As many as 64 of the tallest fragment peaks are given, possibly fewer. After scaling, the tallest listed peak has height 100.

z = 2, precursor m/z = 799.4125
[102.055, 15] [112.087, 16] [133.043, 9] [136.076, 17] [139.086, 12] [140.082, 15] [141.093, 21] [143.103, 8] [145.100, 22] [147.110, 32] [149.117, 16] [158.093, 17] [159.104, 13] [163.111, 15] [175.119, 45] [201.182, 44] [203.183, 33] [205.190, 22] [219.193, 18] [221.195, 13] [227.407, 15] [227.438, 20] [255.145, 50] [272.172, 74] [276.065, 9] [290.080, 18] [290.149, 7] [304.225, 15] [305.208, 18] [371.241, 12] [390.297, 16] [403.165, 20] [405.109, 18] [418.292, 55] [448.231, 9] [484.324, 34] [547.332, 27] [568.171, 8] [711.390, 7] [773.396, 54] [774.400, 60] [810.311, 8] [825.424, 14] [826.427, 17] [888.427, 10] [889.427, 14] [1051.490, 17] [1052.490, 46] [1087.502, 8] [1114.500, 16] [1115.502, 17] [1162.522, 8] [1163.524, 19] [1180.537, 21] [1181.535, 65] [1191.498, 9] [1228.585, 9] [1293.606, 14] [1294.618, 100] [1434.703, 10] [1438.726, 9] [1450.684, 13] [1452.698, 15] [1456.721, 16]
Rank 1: (itraq8)-IEYDC(cam)ELVPR
Est. probability: 99%
Next best: n/a
Molecular formula: C63[13C]7H112N17[15N]O22S
Intensity explained: 43%
Cleavages seen: 8 of 9
Neutral mass: 1596.810 Da
Annotated peaks: 175.119 -> y1, 272.172 -> y2, 371.241 -> y3, 484.324 -> y4, 773.396 -> y6, 888.427 -> y7, 1051.490 -> y8, 1180.537 -> y9, 418.292 -> b1, 547.332 -> b2, 825.424 -> b4, 1114.500 -> b6, 158.093 -> y1-NH3, 255.145 -> y2-NH3, 1162.522 -> y9-H2O, 1163.524 -> y9-NH3, 390.297 -> a1, 403.165 -> int. C(cam)EL, 405.109 -> int. DC(cam)E, 568.171 -> int. EYDC(cam), 102.055 -> Imm-E, 112.087 -> Imm-R-NH3, 133.043 -> Imm-C(cam), 136.076 -> Imm-Y, 1115.502 -> b6 iso1

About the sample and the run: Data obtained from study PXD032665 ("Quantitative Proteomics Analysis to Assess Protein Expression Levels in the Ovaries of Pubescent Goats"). Organism: Capra hircus. Sample conditions: strain: Anhui white goat; material: ovary; itraq mix: prepubertal and pubertal ovaries. Digested with trypsin. Instrument | Q Exactive HF.